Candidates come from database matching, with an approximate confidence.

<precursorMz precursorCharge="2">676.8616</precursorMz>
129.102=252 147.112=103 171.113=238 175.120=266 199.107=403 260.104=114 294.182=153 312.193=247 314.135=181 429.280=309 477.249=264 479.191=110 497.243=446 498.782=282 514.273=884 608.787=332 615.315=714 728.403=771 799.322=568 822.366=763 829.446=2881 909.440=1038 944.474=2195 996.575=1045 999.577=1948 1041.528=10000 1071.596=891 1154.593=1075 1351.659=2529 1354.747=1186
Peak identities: {"1041.528": "y9", "829.446": "y7", "944.474": "y8", "514.273": "y4", "728.403": "y6", "615.315": "y5", "497.243": "y4-NH3", "199.107": "b2", "175.120": "y1", "312.193": "b3", "171.113": "a2", "314.135": "internal PDT", "294.182": "b3-H2O"}
Proposed peptide: TPLPDTLTPNQR, probability 99%
PTMs: none
Precursor mass error: -0.7 ppm
Intensity explained: 60%
Cleavages seen: 8 of 11
Source protein: BAP29/BAP31 transmembrane domain-containing protein (CHLRE_01g018600v5, A0A2K3E5Z9)
Protein positions: 78-89
Observed mass: 1351.709 Da
Residues whose order the peaks leave open: T1-P2, P9-Q11

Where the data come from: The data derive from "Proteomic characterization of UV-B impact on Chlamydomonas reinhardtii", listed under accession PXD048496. The sample was taken from Chlamydomonas reinhardtii. Sample conditions: material: cells, membrane-enriched pellet; treatment: UV-B; time: 16 h; medium: High Salt Medium. Proteins were cut into peptides with trypsin. Acquisition was done on Q Exactive HF.